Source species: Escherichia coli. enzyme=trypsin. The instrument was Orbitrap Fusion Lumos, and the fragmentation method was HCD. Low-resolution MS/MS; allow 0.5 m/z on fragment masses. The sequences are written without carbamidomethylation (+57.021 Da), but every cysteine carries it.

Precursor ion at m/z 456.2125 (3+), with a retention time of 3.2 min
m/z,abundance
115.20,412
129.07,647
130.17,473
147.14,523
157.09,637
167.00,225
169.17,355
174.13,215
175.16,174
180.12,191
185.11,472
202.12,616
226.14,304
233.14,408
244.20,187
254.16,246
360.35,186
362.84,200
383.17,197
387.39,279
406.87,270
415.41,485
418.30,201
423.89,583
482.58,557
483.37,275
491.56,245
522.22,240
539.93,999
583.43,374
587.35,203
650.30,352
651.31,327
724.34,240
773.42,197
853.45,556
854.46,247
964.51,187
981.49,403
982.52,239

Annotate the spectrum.
147.14 -> y1 +K, 724.34 -> y5, 362.84 -> y5^2+, 853.45 -> y6 +E, 981.49 -> y7 +Q, 491.56 -> y7^2+, 539.93 -> y8^2+ +P, 360.35 -> y8^3+, 583.43 -> y9^2+ +S, 202.12 -> b2 +SN, 129.07 -> y1-H2O, 418.30 -> y6-H2O^2+, 964.51 -> y7-NH3, 174.13 -> a2, 854.46 -> y6 isotope, 982.52 -> y7 isotope

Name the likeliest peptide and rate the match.
SNSPQEERYEK - confident, 99%